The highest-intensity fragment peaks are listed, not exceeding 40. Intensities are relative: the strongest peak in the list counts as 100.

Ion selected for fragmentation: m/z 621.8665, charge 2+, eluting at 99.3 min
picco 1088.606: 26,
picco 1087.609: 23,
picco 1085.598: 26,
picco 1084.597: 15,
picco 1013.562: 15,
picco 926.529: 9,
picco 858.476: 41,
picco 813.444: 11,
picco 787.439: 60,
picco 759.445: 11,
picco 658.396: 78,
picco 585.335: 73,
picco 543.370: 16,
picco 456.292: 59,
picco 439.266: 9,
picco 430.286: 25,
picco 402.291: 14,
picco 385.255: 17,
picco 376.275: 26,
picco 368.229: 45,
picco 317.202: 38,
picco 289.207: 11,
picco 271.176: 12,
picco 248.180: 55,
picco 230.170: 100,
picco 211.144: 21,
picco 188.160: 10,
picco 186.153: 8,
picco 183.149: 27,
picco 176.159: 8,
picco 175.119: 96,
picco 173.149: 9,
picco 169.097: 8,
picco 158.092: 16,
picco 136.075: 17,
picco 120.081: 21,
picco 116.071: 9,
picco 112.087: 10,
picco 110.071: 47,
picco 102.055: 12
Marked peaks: 175.119 = y1 +R | 385.255 = y3 +PL | 456.292 = y4 +A | 585.335 = y5 +E | 813.444 = y7 +LD | 926.529 = y8 +I | 317.202 = b1 +(+229.16)-S | 430.286 = b2 +I | 543.370 = b3 +L | 658.396 = b4 +D | 787.439 = b5 +E | 858.476 = b6 +A | 158.092 = y1-NH3 | 271.176 = y2-NH3 | 368.229 = y3-NH3 | 439.266 = y4-NH3 | 289.207 = a1 | 402.291 = a2 | 759.445 = a5 | 169.097 = int(AP) | 183.149 = int(PL-CO) | 211.144 = int(PL) | 102.055 = immonium E | 112.087 = immonium R-NH3 | 230.170 = tag ion
Ranking:
- (+229.16)-SILDEAPLR - 99%
Modifications: a TMT 6/10/11-plex tag on the N-terminus
Calculated mass: 1241.7182 Da
Error: +0.2 ppm
Protein: Rab GTPase-binding effector protein 2 (Rabep2, Q91WG2)
Organism: Mus musculus
Residues whose order the peaks leave open: P7-L8

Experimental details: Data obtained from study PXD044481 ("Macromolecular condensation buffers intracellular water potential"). The sample originates from Mus musculus. Recorded for this sample: material: primary lung fibroblasts; tmt channels: control, hypoosmotic, hyperosmotic, low temperature, high temperature (duplicates) mixed in one run. enzyme=trypsin. The measurements used Q Exactive as the mass spectrometer and HCD for fragmentation.